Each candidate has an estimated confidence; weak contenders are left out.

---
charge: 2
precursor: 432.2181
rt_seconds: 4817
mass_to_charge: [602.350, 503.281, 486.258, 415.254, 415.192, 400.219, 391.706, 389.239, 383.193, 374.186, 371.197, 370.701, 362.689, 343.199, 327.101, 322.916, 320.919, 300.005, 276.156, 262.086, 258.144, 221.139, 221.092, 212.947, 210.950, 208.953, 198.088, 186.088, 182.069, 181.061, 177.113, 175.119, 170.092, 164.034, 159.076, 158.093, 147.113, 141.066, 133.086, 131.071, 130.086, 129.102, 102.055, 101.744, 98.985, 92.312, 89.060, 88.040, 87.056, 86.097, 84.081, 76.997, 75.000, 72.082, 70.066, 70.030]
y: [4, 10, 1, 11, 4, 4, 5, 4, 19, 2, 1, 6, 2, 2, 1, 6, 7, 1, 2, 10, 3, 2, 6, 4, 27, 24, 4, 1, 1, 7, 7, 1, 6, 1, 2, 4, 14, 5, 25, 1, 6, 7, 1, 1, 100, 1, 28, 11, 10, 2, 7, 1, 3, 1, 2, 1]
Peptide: NM[Oxidation]VNLEK, probability 99%
Measured neutral mass: 862.422 Da
Peaks accounted for: 72.082 is Imm-V; 84.081 is Imm-K-NH3; 86.097 is Imm-L/I; 87.056 is a1; 102.055 is Imm-E; 129.102 is y1-H2O; 130.086 is y1-NH3; 147.113 is y1; 198.088 is b2-CH4SO; 258.144 is y2-H2O; 262.086 is b2; 276.156 is y2; 389.239 is y3; 400.219 is p-CH4SO²⁺; 486.258 is y4-NH3; 503.281 is y4; 602.350 is y5

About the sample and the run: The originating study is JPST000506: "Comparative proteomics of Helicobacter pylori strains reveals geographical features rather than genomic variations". Conditions of this sample: organism: Helicobacter pylori. Digestion protease: trypsin.